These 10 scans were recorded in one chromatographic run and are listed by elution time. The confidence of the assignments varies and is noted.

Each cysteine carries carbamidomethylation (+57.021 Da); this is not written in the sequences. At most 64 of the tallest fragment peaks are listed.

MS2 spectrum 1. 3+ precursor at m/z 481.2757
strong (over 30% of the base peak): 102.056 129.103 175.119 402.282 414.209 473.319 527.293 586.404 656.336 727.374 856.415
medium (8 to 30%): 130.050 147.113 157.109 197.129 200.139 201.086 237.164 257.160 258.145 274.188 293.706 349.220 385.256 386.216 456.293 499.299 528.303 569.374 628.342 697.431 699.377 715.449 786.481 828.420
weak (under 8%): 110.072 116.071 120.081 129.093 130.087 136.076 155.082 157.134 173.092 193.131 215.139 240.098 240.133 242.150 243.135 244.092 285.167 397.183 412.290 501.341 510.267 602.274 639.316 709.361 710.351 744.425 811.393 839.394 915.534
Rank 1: RQELEAELAKVR
Match probability: 99%
Molecular formula: C61H108N20O20; Protein: Plectin (PLEC, Q15149); Observed mass: 1440.805 Da; Order taken from the database: R1-Q2
Ions assigned: 102.056: imm(E) | 157.109: y1-H2O | 173.092: internal-EA-CO | 175.119: y1 | 193.131: y3-NH3++ | 200.139: internal-AK | 201.086: internal-EA | 215.139: internal-EL-CO | 237.164: y4++ | 243.135: internal-EL | 257.160: y2-NH3 | 274.188: y2 | 285.167: b2 | 293.706: y5++ | 349.220: y6-H2O++ | 385.256: y3-NH3 | 386.216: a3 | 397.183: b3-NH3 | 402.282: y3 | 412.290: internal-LAKV | 414.209: b3 | 456.293: y4-NH3 | 473.319: y4 | 499.299: a4 | 510.267: b4-NH3 | 527.293: b4 | 569.374: y5-NH3 | 586.404: y5 | 628.342: a5 | 639.316: b5-NH3 | 656.336: b5 | 697.431: y6-H2O | 699.377: a6 | 709.361: b6-H2O | 710.351: b6-NH3 | 715.449: y6 | 727.374: b6 | 786.481: y7 | 828.420: a7 | 839.394: b7-NH3 | 856.415: b7 | 915.534: y8

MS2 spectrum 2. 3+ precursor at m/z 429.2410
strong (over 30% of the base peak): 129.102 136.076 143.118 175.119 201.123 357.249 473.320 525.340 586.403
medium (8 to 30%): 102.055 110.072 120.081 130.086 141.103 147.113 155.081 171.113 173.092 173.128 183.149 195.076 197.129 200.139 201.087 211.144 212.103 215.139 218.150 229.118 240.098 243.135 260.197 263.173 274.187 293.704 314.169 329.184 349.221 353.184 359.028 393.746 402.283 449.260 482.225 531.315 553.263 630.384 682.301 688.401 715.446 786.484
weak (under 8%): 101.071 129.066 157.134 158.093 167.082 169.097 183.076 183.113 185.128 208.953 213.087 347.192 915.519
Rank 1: QELEAELAKVR
Match probability: 99%
Molecular formula: C55H96N16O19; Protein: Plectin (PLEC, Q15149); Observed mass: 1284.701 Da; Order taken from the database: Q1-L3
Ions assigned: 101.071: a1 | 102.055: imm(E) | 158.093: y1-NH3 | 175.119: y1 | 240.098: b2-H2O | 274.187: y2 | 293.704: y5++ | 314.169: internal-LEA | 349.221: y6-H2O++ | 353.184: b3-H2O | 393.746: y7++ | 402.283: y3 | 449.260: y8-H2O++ | 473.320: y4 | 482.225: b4-H2O | 553.263: b5-H2O | 586.403: y5 | 682.301: b6-H2O | 715.446: y6 | 786.484: y7 | 915.519: y8

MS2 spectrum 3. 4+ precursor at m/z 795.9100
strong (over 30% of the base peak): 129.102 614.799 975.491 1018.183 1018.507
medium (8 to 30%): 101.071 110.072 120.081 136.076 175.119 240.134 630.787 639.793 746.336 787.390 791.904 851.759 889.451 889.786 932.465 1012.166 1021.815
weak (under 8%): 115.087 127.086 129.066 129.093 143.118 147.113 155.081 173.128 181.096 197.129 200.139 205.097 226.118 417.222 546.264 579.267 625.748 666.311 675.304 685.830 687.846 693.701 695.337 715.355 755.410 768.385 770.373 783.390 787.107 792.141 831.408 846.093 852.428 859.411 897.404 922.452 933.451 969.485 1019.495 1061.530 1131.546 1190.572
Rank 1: KQEELQQLEQQRRQQEELLAEENQR
Match probability: 90%
Molecular formula: C130H218N44O49; Protein: Plectin (PLEC, Q15149); Observed mass: 3179.611 Da; Order taken from the database: Q6-L18, N23-Q24
Ions assigned: 101.071: imm(Q) | 120.081: b2-H2O++ | 175.119: y1 | 240.134: b2-NH3 | 417.222: y3 | 546.264: y4 | 675.304: y5 | 746.336: y6 | 851.759: y20+++ | 859.411: y7 | 889.451: y21+++ | 889.786: y21+++ M+1 | 932.465: y22+++ | 975.491: y23+++ | 1018.183: y24+++ | 1019.495: y16-NH3++

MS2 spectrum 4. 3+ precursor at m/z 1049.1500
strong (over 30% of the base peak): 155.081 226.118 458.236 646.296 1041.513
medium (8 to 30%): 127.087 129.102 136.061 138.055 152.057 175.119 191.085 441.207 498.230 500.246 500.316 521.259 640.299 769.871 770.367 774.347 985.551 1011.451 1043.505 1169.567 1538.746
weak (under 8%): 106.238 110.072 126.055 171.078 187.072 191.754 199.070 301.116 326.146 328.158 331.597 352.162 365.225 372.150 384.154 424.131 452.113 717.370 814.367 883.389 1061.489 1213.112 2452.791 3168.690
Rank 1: GAN[Deamidated]GAPGNDGAKGDAGAPGAPGSQGAPGLQGMPGER
Match probability: 90%
Molecular formula: C127H201N43O49S; Protein: Collagen alpha-1(I) chain (COL1A1, P02452); Observed mass: 3144.428 Da; Order taken from the database: G1-G4, P6-K12, G13-A20, P21-Q24, G25-A26, P27-L29, G31-M32, P33-E35
Ions assigned: 127.087: internal-PG-CO | 155.081: internal-PG | 175.119: y1 | 187.072: internal-AN[Deamidated] | 226.118: internal-GAP | 301.116: b4 | 372.150: b5 | 384.154: internal-PGND | 441.207: y4-NH3 | 458.236: y4 | 498.230: internal-PGSQGA | 521.259: y10++ | 646.296: y6 | 769.871: y16++ | 770.367: y16++ M+1 | 774.347: y7 | 1011.451: b12 | 1041.513: y10 | 1169.567: y12 | 1538.746: y16

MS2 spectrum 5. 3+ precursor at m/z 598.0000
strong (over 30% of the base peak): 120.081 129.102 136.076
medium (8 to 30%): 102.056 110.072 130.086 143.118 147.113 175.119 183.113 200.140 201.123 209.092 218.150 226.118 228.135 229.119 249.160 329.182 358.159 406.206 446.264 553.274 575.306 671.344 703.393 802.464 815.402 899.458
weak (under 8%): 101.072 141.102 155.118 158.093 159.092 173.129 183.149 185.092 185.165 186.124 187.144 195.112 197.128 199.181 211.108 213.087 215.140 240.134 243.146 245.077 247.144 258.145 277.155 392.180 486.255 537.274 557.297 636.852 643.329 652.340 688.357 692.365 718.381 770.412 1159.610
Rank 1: INKYLDEIVKEVEAK selected as M+1
Match probability: 80%
Other contenders: IN[Deamidated]KYLDEIVKEVEAK [5%]
Protein: Nucleoprotein TPR (TPR, P12270); Observed mass: 1790.978 Da (M+1 peak)
Ions assigned, taking the likeliest candidate: 102.056: imm(E) | 129.102: y1-H2O | 130.086: y1-NH3 | 136.076: imm(Y) | 147.113: y1 | 200.140: a2 | 201.123: y2-NH3 | 211.108: b2-NH3 | 218.150: y2 | 228.135: b2 | 329.182: y3-H2O | 358.159: internal-LDE | 392.180: internal-YLD | 406.206: internal-NKY | 446.264: y4 | 486.255: b8-H2O++ | 557.297: y5-H2O | 575.306: y5 | 636.852: y11++ | 703.393: y6 | 718.381: y12++ | 802.464: y7 | 1159.610: y10

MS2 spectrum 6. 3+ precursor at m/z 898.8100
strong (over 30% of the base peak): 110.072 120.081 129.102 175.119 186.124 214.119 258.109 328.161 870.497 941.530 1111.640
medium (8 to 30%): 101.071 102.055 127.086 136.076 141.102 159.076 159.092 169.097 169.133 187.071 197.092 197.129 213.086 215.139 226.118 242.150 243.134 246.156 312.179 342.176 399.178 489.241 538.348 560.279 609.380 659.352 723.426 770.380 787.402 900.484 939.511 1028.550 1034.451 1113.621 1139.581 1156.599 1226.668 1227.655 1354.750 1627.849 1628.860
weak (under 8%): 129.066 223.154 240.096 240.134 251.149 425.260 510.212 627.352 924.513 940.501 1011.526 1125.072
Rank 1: NVNVQNFHISWKDGLAFNALIHR selected as M+1
Match probability: 90%
Molecular formula: C123H185N37O32; Protein: Alpha-actinin-4 (ACTN4, O43707); Observed mass: 2693.408 Da (M+1 peak); Order taken from the database: N1-V2, V4-F7, H8-I9, S10-W11, G14-L15
Ions assigned: 101.071: imm(Q) | 110.072: imm(H) | 120.081: imm(F) | 159.092: imm(W) | 175.119: y1 | 186.124: a2 | 197.092: b2-NH3 | 214.119: b2 | 223.154: internal-HI-CO | 242.150: internal-GLA | 251.149: internal-HI | 312.179: y2 | 328.161: b3 | 342.176: internal-NVQ | 399.178: internal-NFH | 425.260: y3 | 538.348: y4 | 609.380: y5 | 723.426: y6 | 870.497: y7 | 924.513: y8-NH3 | 939.511: y16++ | 941.530: y8 | 1111.640: y10 | 1125.072: y19-H2O++ | 1226.668: y11 | 1354.750: y12 | 1627.849: y14 | 1628.860: y14 M+1

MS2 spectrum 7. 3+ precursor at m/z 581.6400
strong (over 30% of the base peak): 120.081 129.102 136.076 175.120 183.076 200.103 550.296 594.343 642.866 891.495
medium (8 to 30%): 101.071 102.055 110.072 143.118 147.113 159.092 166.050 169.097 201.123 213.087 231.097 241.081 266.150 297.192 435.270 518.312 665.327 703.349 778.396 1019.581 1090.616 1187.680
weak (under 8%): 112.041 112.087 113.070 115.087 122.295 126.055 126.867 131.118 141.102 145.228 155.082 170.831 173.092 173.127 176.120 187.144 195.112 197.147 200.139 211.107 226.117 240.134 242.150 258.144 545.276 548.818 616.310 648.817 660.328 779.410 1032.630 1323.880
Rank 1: AQEEPPAKLLDDLFR selected as M+1
Match probability: 90%
Molecular formula: C78H124N20O25; Protein: Apoptotic chromatin condensation inducer in the nucleus (ACIN1, Q9UKV3); Observed mass: 1741.898 Da (M+1 peak); Order taken from the database: A1-Q2, L13-F14
Ions assigned: 101.071: imm(Q) | 102.055: imm(E) | 112.087: imm(R-NH3) | 120.081: imm(F) | 141.102: internal-PA-CO | 169.097: internal-PA | 175.120: y1 | 183.076: b2-NH3 | 195.112: internal-PP | 200.103: b2 | 200.139: internal-AK | 266.150: internal-PPA | 297.192: internal-PAK | 435.270: y3 | 550.296: y4 | 594.343: y10++ | 642.866: y11++ | 665.327: y5 | 778.396: y6 | 891.495: y7 | 1019.581: y8 | 1090.616: y9 | 1187.680: y10

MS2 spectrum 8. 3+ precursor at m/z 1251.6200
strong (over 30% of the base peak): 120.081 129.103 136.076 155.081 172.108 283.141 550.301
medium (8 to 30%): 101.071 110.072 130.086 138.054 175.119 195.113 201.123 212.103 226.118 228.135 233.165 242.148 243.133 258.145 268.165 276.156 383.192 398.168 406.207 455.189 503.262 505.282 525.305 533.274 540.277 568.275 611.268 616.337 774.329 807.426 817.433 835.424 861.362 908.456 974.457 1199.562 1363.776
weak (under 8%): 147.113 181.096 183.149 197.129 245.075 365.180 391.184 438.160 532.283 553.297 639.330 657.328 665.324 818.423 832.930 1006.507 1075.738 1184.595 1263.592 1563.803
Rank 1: DGIPGQPGLPGPPGPPGPPGPPGLGGNFAPQLSYGYDEK selected as M+1
Match probability: 85%
Other contenders: something unlisted [15%]
Molecular formula: C172H251N43O52; Protein: Collagen alpha-1(I) chain (COL1A1, P02452); Observed mass: 3751.838 Da (M+1 peak); Order taken from the database: D1-P4, G5-Q6, G8-L9, P10-A29, P30-Q31, G35-Y36
Ions assigned: 101.071: imm(Q) | 120.081: imm(F) | 129.103: y1-H2O | 130.086: y1-NH3 | 136.076: imm(Y) | 147.113: y1 | 228.135: internal-GLG | 258.145: a3 | 268.165: internal-GIP | 276.156: y2 | 283.141: internal-PGQ | 365.180: b4-H2O | 383.192: b4 | 391.184: y3 | 406.207: internal-PGPPG | 503.262: internal-PGPPGP | 540.277: a6 | 550.301: internal-PGQPGL | 568.275: b6 | 611.268: y5 | 665.324: b7 | 774.329: y6 | 817.433: b9-H2O | 835.424: b9 | 861.362: y7 | 974.457: y8 | 1199.562: y10

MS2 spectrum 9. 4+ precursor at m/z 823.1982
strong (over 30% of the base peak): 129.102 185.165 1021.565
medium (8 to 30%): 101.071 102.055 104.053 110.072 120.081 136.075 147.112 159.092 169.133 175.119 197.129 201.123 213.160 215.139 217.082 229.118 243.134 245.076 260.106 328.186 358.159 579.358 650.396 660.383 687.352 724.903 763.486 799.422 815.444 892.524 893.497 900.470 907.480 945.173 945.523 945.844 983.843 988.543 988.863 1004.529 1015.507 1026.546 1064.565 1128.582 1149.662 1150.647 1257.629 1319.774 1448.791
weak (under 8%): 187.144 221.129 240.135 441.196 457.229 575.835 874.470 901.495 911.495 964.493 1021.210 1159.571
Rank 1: VLDELTLARTDLEMQIEGLKEELAYLRK
Match probability: 90%
Molecular formula: C145H245N37O47S; Protein: Keratin, type I cytoskeletal 16 (KRT16, P08779); Observed mass: 3288.764 Da; Order taken from the database: V1-L2, T6-I16, G18-L19, Y25-R27
Ions assigned: 101.071: imm(Q) | 102.055: imm(E) | 104.053: imm(M) | 129.102: y1-H2O | 136.075: imm(Y) | 147.112: y1 | 185.165: a2 | 187.144: internal-LT-CO | 197.129: internal-LT-H2O | 201.123: internal-LD-CO | 213.160: b2 | 215.139: internal-LT | 217.082: internal-TD | 229.118: internal-LD | 243.134: internal-EL | 245.076: internal-DE | 260.106: internal-MQ | 328.186: b3 | 358.159: internal-LDE | 457.229: b4 | 579.358: y4 | 650.396: y5 | 660.383: y11++ | 724.903: y12++ | 763.486: y6 | 892.524: y7 | 907.480: y23+++ | 945.173: y24+++ | 1004.529: y8-NH3 | 1021.565: y8 | 1026.546: y26+++ | 1149.662: y9 | 1319.774: y11 | 1448.791: y12

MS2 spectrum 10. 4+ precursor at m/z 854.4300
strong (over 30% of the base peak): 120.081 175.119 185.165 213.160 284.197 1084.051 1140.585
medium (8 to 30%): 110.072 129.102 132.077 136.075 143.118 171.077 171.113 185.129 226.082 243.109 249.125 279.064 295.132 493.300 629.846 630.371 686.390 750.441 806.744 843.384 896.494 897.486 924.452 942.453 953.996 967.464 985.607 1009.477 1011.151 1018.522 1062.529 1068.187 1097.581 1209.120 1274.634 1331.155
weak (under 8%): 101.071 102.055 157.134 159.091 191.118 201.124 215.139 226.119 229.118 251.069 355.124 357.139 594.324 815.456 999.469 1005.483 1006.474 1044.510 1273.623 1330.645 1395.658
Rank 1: VLAVNQEN[Deamidated]EHLMEDYEKLASDLLEWIRR
Match probability: 70%
Other contenders: VLAVN[Deamidated]QENEHLMEDYEKLASDLLEWIRR [15%]; VLAVNQ[Deamidated]ENEHLMEDYEKLASDLLEWIRR [10%]
Protein: Alpha-actinin-4 (ACTN4, O43707); Observed mass: 3413.691 Da
Ions assigned, taking the likeliest candidate: 101.071: imm(Q) | 102.055: imm(E) | 110.072: imm(H) | 136.075: imm(Y) | 143.118: internal-AV-CO | 157.134: internal-LA-CO | 159.091: imm(W) | 171.113: internal-AV | 175.119: y1 | 185.129: internal-LA | 185.165: a2 | 201.124: internal-DL-CO | 213.160: b2 | 229.118: internal-DL | 243.109: internal-NQ | 284.197: b3 | 493.300: y7++ | 594.324: y9++ | 629.846: y10++ | 630.371: y4 | 686.390: y11++ | 750.441: y12++ | 896.494: y14++ | 953.996: y15++ | 985.607: y7 | 1018.522: y16++ | 1044.510: y25+++ | 1068.187: y26+++ | 1084.051: y17++ | 1140.585: y18++ | 1209.120: y19++ | 1273.623: y20++ | 1331.155: y21++ | 1395.658: y22++

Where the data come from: Organism(s): Homo sapiens. Experimental condition: material: primary fibroblasts; treatment: untreated control; extract: nuclear protein fraction; method: LC-MS/MS Q Exactive, data-dependent, label-free. The digesting enzyme was trypsin. Fragmentation = HCD.